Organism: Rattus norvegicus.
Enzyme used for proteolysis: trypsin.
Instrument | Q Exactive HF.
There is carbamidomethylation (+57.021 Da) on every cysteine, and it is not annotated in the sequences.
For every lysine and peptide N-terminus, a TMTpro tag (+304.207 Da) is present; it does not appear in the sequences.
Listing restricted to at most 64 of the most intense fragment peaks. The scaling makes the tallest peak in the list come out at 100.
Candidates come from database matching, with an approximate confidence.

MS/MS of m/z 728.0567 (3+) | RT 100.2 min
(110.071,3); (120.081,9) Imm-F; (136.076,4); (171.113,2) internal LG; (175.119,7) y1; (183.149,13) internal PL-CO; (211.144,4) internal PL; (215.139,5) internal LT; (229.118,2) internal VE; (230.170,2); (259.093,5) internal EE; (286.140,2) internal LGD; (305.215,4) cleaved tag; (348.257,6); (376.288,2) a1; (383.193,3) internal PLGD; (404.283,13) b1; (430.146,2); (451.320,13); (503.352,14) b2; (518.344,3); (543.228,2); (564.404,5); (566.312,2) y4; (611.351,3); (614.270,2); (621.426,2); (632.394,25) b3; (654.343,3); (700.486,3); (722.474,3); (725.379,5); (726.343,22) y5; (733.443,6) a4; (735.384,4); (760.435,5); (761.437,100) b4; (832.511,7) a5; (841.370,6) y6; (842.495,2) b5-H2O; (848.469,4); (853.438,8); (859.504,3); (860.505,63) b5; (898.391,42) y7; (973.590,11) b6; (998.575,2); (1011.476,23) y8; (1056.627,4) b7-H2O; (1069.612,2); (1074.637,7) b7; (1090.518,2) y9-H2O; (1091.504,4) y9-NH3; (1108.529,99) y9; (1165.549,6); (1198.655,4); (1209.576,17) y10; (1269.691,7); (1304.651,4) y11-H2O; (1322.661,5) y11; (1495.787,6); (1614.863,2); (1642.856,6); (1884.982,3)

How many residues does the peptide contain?
The peptide is 16 residues long.

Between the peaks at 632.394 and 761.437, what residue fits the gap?
The distance between the peaks is 129.043, which fits the residue mass of glutamate (E), 129.043.

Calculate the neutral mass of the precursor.
Computed: 2181.148 Da. Method: (m/z − 1.00728) × 3.

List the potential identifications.
VVEEVLTPLGDCFMLR [0.99]